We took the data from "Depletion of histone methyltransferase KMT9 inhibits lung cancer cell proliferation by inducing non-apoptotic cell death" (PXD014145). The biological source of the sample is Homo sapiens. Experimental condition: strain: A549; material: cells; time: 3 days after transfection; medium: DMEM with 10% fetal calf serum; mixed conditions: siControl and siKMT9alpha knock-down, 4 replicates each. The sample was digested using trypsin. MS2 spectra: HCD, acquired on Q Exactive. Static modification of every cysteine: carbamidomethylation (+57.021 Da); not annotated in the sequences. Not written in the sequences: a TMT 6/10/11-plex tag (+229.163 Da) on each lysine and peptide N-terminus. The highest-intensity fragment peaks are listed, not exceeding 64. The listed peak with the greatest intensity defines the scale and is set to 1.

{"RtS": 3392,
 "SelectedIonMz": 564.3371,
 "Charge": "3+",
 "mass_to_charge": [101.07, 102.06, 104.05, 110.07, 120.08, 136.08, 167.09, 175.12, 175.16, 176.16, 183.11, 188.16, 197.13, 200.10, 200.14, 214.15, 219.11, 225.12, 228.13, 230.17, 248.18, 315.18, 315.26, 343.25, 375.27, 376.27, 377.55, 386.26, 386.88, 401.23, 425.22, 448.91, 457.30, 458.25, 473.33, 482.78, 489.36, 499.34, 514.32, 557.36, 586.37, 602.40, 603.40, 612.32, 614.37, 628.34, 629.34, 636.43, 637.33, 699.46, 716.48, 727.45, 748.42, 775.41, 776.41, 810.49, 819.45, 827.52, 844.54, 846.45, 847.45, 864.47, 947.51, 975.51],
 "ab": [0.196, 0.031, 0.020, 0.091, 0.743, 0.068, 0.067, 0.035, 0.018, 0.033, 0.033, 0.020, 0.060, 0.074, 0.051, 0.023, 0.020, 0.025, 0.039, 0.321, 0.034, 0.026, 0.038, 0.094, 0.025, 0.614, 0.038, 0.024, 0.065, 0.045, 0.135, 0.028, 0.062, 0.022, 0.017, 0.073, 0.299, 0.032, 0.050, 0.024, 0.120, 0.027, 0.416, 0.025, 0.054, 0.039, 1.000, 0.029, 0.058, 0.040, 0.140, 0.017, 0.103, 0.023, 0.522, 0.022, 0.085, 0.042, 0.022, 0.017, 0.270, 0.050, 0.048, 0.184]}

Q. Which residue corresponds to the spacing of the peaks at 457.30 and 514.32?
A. Spacing 57.02 -> glycine (G), residue mass 57.02.

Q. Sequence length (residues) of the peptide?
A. 11 residues long.

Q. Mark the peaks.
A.
- Q immonium, 101.07
- F immonium, 120.08
- internal-AQ, 200.10
- internal-LN-CO, 200.14
- internal-FA, 219.11
- internal-LN, 228.13
- whole tag, 230.17
- a1, 315.26
- b1, 343.25
- y1, 376.27
- b2, 457.30
- y2, 489.36
- b3, 514.32
- y3-NH3, 586.37
- y3, 603.40
- b4-NH3, 612.32
- b4, 629.34
- y4-NH3, 699.46
- y4, 716.48
- a5, 748.42
- b5, 776.41
- a6, 819.45
- y5-NH3, 827.52
- y5, 844.54
- b6, 847.45
- a7, 947.51
- b7, 975.51

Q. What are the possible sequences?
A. LNGDFAQLNLK
Reliability: 99%

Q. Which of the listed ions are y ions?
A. y1, y2, y3, y4 and y5.

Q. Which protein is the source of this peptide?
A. Cadherin-2 (CDH2, P19022), residues 657 to 667.

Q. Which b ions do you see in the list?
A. b1, b2, b3, b4, b5, b6 and b7.

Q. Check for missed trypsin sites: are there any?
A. It has none.